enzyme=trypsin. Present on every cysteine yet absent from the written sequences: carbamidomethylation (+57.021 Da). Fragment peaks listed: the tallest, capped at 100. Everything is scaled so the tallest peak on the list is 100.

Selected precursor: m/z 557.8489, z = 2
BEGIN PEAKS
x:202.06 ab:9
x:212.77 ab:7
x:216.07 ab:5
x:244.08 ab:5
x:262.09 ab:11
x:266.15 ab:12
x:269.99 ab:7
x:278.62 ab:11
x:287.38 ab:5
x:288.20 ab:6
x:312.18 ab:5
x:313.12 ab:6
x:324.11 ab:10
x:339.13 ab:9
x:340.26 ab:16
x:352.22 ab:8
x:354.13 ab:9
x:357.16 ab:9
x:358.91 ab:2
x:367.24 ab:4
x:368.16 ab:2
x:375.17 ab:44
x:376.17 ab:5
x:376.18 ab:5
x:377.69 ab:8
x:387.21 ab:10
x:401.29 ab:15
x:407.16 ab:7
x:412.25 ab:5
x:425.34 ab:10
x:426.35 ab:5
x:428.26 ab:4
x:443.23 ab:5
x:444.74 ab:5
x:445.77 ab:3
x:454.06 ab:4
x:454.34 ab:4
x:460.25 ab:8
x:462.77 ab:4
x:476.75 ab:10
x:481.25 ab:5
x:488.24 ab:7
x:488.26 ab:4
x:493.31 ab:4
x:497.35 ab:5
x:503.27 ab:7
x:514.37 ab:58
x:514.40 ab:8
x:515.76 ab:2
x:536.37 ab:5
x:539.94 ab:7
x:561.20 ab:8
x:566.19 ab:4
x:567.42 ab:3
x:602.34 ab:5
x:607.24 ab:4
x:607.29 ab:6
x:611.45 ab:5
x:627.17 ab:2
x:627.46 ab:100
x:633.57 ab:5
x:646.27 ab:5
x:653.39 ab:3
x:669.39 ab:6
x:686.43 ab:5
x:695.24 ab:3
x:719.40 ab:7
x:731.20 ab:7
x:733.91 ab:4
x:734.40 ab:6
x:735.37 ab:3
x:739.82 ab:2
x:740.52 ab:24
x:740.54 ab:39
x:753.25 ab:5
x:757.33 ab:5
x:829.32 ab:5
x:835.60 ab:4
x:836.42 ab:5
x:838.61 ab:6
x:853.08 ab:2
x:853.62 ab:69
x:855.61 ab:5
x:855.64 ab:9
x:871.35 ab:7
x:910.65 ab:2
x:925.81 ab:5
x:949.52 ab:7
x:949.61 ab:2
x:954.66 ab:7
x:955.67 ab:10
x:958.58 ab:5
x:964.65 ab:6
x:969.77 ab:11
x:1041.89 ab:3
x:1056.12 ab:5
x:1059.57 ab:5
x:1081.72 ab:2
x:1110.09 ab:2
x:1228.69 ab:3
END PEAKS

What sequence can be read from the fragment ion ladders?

The precursor has m/z 557.8489 and charge 2+, which gives a neutral mass of 1113.683 Da.

In the y series, reading runs from the C-terminus and begins at water plus a proton (19.018):
y2 288.20: +269.18 = a gap that fits L/I + R (order open)
y3 401.29: +113.09 = L/I
y4 514.37: +113.08 = L/I
y5 627.46: +113.09 = L/I
y6 740.54: +113.08 = L/I
y7 853.62: +113.08 = L/I
y8 954.66: +101.04 = T
What is left from the last y ion to MH+: 160.03 = C(+57.02)

The b ladder begins at 1.007 (a proton) and is read from the N-terminus:
b2 262.09: +261.08 = a gap that fits C(+57.02) + T, or M(+15.99) + N (order open)
b3 375.17: +113.08 = L/I
b4 488.26: +113.09 = L/I

The steps fix CTLLLLL<gap 269.18>, where a mass stands for residues that they leave open. I and L are not distinguished.

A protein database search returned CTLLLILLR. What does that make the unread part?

- LR: calculated 269.185, observed 269.18
The peptide's calculated mass is 1113.694 Da.

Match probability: 99%
Interpreted peaks:
244.08,b(2)-H2O
262.09,b(2)
288.20,y(2)
357.16,b(3)-H2O
375.17,b(3)
401.29,y(3)
488.26,b(4)
497.35,y(4)-NH3
514.37,y(4)
627.46,y(5)
740.54,y(6)
853.62,y(7)
954.66,y(8)